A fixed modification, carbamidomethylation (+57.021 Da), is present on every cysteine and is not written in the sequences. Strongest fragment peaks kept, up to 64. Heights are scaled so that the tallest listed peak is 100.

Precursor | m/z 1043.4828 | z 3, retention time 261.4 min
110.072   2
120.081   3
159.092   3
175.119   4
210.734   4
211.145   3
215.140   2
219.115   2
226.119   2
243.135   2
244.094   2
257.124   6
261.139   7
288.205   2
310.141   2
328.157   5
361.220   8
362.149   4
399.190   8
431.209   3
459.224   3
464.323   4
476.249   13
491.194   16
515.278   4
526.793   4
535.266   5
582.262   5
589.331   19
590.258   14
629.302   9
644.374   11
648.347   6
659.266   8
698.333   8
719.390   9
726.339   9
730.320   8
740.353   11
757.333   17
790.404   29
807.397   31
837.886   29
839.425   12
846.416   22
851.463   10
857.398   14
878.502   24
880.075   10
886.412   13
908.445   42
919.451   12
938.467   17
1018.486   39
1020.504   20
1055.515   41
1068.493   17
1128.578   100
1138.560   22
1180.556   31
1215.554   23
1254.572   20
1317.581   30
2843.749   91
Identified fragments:
y1	175.119
y3	361.220
y4	476.249
y5	589.331
y6	807.397
y7	908.445
y8	1055.515
y10	1317.581
b3	257.124
b4	328.157
b8	726.339
y4-NH3	459.224
y9-CH4SO	1138.560
int(APTE)	399.190
int(PTEAME)	659.266
immonium F	120.081
immonium W	159.092
Top hit: AANAPTEAMEVVLGNNTQDM[+15.9949]FTW[+31.9898]IDSVR 40%

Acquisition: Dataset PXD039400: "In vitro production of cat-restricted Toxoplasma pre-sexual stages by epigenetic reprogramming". The study covers Homo sapiens and Toxoplasma gondii RH. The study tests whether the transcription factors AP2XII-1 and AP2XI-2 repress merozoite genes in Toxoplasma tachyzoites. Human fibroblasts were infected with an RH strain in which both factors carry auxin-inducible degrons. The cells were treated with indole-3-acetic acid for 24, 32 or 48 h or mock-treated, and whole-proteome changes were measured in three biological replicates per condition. Conditions of this sample: strain: RH AP2XII-1 mAID / AP2XI-2 mAID; material: infected human foreskin fibroblast cells; genotype: AP2XII-1 and AP2XI-2 conditional double knockdown (auxin-inducible degron); treatment: indole-3-acetic acid (AP2 depletion); time: 48 h; medium: DMEM with 10% fetal bovine serum. Proteolysis was carried out with trypsin. The mass spectrometer used for acquisition was Q Exactive HF.